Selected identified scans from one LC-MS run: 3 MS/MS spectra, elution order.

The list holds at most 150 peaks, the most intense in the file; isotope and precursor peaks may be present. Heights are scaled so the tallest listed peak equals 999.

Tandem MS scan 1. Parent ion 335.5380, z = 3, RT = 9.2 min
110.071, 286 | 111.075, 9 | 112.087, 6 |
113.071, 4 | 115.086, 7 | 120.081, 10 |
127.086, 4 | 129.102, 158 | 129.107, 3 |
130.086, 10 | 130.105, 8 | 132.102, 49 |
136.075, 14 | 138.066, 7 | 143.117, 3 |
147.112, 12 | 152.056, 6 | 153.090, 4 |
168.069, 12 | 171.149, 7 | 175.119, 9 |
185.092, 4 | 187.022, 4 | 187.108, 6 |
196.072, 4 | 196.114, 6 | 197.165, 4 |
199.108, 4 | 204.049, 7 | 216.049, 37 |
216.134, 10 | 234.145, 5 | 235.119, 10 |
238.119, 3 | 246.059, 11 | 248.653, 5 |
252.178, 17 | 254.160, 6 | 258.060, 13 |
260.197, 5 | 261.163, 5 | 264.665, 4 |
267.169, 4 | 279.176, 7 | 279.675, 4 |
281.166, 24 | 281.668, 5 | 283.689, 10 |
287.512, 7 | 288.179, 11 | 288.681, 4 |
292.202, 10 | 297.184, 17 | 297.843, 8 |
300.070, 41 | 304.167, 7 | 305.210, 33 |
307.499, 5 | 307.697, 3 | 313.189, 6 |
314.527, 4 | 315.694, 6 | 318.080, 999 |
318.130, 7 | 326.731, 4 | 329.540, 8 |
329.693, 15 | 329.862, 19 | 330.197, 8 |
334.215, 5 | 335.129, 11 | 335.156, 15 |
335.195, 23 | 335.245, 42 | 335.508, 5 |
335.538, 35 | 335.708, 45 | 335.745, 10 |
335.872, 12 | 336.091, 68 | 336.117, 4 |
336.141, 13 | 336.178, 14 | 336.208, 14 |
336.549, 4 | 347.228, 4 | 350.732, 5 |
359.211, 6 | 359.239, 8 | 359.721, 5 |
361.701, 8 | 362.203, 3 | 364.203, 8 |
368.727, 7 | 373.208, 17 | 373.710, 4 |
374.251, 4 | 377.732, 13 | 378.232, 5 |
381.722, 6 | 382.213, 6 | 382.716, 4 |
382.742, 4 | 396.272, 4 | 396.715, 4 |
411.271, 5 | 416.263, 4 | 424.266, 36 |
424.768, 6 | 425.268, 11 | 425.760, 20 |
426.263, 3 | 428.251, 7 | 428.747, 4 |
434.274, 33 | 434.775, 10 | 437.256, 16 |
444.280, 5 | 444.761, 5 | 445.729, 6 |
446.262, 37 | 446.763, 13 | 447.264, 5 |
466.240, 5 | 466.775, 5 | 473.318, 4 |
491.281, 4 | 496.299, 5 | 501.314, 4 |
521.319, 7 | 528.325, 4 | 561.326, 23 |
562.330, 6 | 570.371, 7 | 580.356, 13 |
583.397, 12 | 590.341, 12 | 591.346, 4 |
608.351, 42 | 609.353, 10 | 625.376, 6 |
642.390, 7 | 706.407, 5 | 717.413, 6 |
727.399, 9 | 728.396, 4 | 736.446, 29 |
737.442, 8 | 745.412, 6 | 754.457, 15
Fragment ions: y1 (132.102), y2 (260.197), y3 (347.228), y4 (444.280), y6++ (307.697), y8++ (434.274), b2 (235.119), b3++ (196.114), b5 (561.326), b5++ (281.166), b6++ (329.693), b7 (745.412), b7++ (373.208), b8++ (437.256), y8-NH3++ (425.760), b3-H2O++ (187.108), b7-H2O (727.399), b7-H2O++ (364.203), b8-H2O++ (428.251), b8-NH3++ (428.747), a7 (717.413), parent-NH3+++ (329.862), parent+++ (335.538), internal PSK (313.189), internal PRVA (424.266), internal PRVAP (521.319), internal PRVAPS (608.351), Imm-H (110.071), Imm-R-NH3 (112.087), Imm-H isotope (111.075), b5++ isotope (281.668), parent-NH3+++ isotope (330.197), parent+++ isotope (335.872), b7++ isotope (373.710), internal PRVA isotope (425.268), y8-NH3++ isotope (426.263), y8++ isotope (434.775), b5 isotope (562.330), internal PRVAPS isotope (609.353), b7-H2O isotope (728.396)
Ranking:
1. HPRVAPSKL	very high
Molecular formula: C45H77N15O11; Intensity explained: 27%; Bonds covered: 7 of 8

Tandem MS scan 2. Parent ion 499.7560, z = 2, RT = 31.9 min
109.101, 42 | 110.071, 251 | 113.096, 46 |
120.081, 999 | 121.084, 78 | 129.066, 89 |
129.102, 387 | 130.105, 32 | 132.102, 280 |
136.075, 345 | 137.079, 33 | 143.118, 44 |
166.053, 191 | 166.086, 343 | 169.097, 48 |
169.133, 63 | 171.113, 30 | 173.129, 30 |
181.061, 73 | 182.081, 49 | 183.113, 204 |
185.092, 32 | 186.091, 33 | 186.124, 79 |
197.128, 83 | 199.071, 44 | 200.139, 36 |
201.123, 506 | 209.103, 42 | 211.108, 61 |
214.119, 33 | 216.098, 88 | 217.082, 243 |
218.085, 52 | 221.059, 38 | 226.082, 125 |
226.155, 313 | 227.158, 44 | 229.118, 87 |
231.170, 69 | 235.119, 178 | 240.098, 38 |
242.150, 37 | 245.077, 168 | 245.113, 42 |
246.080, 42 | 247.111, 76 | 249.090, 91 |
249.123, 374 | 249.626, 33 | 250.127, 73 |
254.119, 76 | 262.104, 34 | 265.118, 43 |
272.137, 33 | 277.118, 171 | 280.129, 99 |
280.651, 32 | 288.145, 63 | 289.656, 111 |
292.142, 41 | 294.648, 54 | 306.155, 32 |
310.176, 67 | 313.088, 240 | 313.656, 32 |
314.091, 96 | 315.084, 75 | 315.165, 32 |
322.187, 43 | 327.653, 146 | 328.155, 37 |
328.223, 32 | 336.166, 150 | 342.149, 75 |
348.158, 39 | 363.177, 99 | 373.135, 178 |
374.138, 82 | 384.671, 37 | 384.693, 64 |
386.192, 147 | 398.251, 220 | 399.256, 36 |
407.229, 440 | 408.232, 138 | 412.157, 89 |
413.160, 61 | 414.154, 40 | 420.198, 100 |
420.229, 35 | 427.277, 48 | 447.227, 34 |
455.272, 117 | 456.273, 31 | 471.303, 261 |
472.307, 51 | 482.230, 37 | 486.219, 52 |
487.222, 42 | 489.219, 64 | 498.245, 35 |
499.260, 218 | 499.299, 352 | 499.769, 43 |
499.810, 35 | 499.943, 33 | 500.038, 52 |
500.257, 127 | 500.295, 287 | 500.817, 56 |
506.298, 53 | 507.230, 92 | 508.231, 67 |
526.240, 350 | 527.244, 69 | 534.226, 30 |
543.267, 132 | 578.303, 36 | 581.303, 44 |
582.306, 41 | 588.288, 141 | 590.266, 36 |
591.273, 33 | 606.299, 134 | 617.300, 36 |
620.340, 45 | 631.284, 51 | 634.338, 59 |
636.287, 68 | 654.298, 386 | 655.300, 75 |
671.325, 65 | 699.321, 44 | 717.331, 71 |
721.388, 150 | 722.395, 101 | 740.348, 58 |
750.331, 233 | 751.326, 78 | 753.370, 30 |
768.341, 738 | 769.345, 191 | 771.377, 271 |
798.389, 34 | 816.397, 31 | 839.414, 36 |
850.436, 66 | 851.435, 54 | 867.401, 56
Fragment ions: y1 (132.102), y2 (231.170), b2 (235.119), b3 (306.155), b4 (363.177), b5 (526.240), b6 (654.298), b6++ (327.653), b7 (768.341), b7++ (384.671), b3-H2O (288.145), b6-H2O (636.287), b7-H2O (750.331), a5 (498.245), a7 (740.348), internal PAGYQN (631.284), Imm-H (110.071), Imm-Y (136.075), Imm-Y isotope (137.079), b6++ isotope (328.155), b5 isotope (527.244), b6 isotope (655.300), b7 isotope (769.345)
Ranking:
1. HPAGYQNVL	very high
Molecular formula: C45H67N13O13; Intensity explained: 23%; Bonds covered: 7 of 8

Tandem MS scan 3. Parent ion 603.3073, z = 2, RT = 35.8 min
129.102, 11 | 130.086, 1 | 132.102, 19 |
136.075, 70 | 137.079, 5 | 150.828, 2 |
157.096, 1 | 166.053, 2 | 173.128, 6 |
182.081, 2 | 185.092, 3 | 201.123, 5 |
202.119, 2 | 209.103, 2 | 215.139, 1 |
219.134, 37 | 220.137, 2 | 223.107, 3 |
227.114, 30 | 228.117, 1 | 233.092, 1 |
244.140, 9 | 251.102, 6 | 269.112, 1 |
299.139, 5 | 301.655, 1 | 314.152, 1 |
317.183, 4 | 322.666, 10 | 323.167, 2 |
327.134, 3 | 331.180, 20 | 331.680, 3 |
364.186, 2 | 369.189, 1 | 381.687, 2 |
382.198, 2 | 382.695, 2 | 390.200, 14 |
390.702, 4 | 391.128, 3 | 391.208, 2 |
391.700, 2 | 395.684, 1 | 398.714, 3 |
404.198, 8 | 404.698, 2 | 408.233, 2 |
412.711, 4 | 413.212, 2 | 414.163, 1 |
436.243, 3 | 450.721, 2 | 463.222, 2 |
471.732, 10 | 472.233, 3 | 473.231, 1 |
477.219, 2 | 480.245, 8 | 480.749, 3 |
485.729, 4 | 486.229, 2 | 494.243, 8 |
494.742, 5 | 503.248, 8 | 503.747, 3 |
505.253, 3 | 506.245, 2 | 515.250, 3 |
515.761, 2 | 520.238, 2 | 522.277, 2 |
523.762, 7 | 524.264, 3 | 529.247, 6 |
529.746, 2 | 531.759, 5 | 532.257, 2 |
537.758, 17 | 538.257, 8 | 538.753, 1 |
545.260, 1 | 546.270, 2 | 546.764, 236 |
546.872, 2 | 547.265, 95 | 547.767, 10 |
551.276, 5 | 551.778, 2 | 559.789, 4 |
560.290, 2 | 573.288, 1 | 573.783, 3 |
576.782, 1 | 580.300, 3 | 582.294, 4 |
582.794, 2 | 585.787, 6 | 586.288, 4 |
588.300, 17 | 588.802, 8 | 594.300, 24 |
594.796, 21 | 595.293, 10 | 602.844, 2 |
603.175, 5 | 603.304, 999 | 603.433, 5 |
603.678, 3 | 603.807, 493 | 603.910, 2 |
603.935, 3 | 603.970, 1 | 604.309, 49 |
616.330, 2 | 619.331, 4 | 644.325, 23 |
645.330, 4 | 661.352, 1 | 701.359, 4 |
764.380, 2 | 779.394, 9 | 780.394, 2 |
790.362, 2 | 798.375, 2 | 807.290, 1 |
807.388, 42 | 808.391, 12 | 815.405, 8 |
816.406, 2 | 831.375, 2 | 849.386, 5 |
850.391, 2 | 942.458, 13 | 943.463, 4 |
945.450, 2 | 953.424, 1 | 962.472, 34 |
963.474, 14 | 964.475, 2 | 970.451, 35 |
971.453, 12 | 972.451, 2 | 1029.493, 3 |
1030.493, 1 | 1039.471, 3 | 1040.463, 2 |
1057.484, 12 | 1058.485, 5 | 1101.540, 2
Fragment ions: y1 (132.102), y2 (219.134), y3 (382.198), y4 (545.260), y5 (701.359), y6 (815.405), y7 (962.472), y8++ (559.789), b2 (244.140), b4 (505.253), b5 (661.352), b5++ (331.180), b6++ (412.711), b7++ (494.243), b8++ (537.758), y2-H2O (201.123), y3-H2O (364.186), y6-NH3 (798.375), y7-NH3 (945.450), y7-NH3++ (473.231), y8-NH3 (1101.540), y8-NH3++ (551.276), b2-NH3 (227.114), b5-NH3 (644.325), b5-NH3++ (322.666), b6-NH3 (807.388), b6-NH3++ (404.198), b7-NH3 (970.451), b7-NH3++ (485.729), b8-NH3 (1057.484), b8-NH3++ (529.247), parent-H2O++ (594.300), parent++ (603.304), internal YS-CO (223.107), internal YS-H2O (233.092), internal YS (251.102), internal YY-CO (299.139), internal YY (327.134), internal YYS (414.163), Imm-Y (136.075), Imm-Y isotope (137.079), y2 isotope (220.137), b2-NH3 isotope (228.117), b5-NH3++ isotope (323.167), b5++ isotope (331.680), b6-NH3++ isotope (404.698), b6++ isotope (413.212), b7-NH3++ isotope (486.229), b7++ isotope (494.742), b8-NH3++ isotope (529.746), b8++ isotope (538.257), b8++ 2nd isotope (538.753), y8-NH3++ isotope (551.778), y8++ isotope (560.290), parent-H2O++ isotope (594.796), parent-H2O++ 2nd isotope (595.293), parent++ isotope (603.807), b5-NH3 isotope (645.330), b6-NH3 isotope (808.391), y6 isotope (816.406), y7 isotope (963.474), y7 2nd isotope (964.475), b7-NH3 isotope (971.453), b7-NH3 2nd isotope (972.451), b8-NH3 isotope (1058.485)
Ranking:
1. SRFNRYYSL	very high
Molecular formula: C55H80N16O15; Intensity explained: 76%; Bonds covered: 8 of 8

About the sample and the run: In terms of species, the sample is from Homo sapiens. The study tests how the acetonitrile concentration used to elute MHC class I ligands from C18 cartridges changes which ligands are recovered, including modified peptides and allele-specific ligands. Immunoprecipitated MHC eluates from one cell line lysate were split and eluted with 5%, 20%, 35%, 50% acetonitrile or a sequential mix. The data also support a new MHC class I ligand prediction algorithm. Recorded for this sample: strain: LP-1; material: cell line MHC class I immunopeptides; extract: sequential acetonitrile elution (mix). Take into account that no protease digestion was applied to these peptides. Note that the data were acquired on Q Exactive with HCD fragmentation.